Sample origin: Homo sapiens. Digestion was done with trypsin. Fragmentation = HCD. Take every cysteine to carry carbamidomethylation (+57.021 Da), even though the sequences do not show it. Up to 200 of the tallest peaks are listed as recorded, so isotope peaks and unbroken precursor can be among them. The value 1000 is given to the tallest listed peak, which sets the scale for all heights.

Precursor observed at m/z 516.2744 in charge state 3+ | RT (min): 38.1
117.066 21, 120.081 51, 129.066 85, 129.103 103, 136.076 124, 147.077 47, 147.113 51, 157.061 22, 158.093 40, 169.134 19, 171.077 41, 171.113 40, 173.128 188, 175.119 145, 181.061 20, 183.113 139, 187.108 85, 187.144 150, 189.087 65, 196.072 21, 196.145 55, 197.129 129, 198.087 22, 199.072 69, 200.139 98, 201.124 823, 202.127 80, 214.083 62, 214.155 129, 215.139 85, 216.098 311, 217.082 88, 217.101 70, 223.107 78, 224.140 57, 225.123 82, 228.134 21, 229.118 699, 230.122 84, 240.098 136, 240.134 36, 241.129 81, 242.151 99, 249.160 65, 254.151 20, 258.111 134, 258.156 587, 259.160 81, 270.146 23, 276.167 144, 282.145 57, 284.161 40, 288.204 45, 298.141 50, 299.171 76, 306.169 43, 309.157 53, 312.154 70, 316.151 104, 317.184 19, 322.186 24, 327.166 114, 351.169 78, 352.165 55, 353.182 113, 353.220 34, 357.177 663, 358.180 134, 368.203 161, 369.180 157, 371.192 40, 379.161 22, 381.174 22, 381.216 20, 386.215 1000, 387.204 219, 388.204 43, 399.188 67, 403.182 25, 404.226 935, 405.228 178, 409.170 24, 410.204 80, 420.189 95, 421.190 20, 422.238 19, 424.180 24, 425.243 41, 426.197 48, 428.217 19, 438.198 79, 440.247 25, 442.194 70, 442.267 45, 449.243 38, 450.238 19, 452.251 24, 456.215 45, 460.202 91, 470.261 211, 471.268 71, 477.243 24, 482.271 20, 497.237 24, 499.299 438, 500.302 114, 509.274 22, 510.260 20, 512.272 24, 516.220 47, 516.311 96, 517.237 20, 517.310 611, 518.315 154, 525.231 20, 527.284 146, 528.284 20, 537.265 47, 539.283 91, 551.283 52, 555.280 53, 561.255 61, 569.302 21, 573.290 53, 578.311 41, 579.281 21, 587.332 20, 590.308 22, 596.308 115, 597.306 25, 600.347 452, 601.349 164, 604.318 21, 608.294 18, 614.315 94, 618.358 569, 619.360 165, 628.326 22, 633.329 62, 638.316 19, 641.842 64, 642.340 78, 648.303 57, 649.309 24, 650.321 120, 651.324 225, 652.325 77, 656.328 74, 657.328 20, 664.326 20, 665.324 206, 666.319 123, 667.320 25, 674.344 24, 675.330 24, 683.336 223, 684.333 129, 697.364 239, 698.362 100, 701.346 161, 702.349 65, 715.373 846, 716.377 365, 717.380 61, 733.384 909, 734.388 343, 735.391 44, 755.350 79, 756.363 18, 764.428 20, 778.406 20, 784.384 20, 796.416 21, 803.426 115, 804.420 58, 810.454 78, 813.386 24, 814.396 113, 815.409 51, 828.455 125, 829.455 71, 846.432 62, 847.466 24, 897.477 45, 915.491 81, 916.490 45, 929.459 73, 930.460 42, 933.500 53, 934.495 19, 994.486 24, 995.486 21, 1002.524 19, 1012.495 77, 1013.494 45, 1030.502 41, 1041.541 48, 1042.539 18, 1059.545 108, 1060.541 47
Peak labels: 175.119 = y_1 +R; 276.167 = y_2 +T; 404.226 = y_3 +Q; 618.358 = y_5 +TL; 733.384 = y_6 +D; 933.500 = y_8 +SL; 539.283 = y_10++ +GS; 229.118 = b_2 +VE; 357.177 = b_3 +Q; 470.261 = b_4 +L; 527.284 = b_5 +G; 614.315 = b_6 +S; 701.346 = b_7 +S; 929.459 = b_9 +LD; 1030.502 = b_10 +T; 158.093 = y_1-NH3; 258.156 = y_2-H2O; 386.215 = y_3-H2O; 499.299 = y_4-H2O; 600.347 = y_5-H2O; 715.373 = y_6-H2O; 828.455 = y_7-H2O; 915.491 = y_8-H2O; 1002.524 = y_9-H2O; 1059.545 = y_10-H2O; 452.251 = b_4-H2O; 509.274 = b_5-H2O; 510.260 = b_5-NH3; 596.308 = b_6-H2O; 683.336 = b_7-H2O; 796.416 = b_8-H2O; 1012.495 = b_10-H2O; 201.124 = a_2; 442.267 = a_4; 171.113 = int. LG; 187.144 = int. TL-CO; 189.087 = int. DT-CO; 197.129 = int. TL-H2O; 199.072 = int. DT-H2O; 214.155 = int. QL-CO; 215.139 = int. TL; 217.082 = int. DT; 240.098 = int. EQ-H2O; 242.151 = int. QL; 258.111 = int. EQ; 298.141 = int. SLD-H2O; 299.171 = int. QLG; 316.151 = int. SLD; 353.182 = int. EQL-H2O; 371.192 = int. EQL; 403.182 = int. SSLD; 428.217 = int. EQLG; 202.127 = a_2 isotope; 230.122 = b_2 isotope; 259.160 = y_2-H2O isotope; 358.180 = b_3 isotope; 405.228 = y_3 isotope; 471.268 = b_4 isotope; 500.302 = y_4-H2O isotope; 528.284 = b_5 isotope; 597.306 = b_6-H2O isotope; 601.349 = y_5-H2O isotope; 619.360 = y_5 isotope; 684.333 = b_7-H2O isotope; 702.349 = b_7 isotope; 716.377 = y_6-H2O isotope; 717.380 = y_6-H2O 2nd isotope; 734.388 = y_6 isotope; 735.391 = y_6 2nd isotope; 829.455 = y_7-H2O isotope; 916.490 = y_8-H2O isotope; 930.460 = b_9 isotope; 934.495 = y_8 isotope; 1013.494 = b_10-H2O isotope; 1060.541 = y_10-H2O isotope
Match: VEQLGSSLDTLQTR (prob. 99%)
Mods: none
Molecular formula: C64H111N19O25
Calculated monoisotopic mass: 1545.7999 Da
Error: +1.0 ppm
Bonds covered: 12 of 13
Protein's organism: Homo sapiens
Order not fixed by the main ion series: V1-E2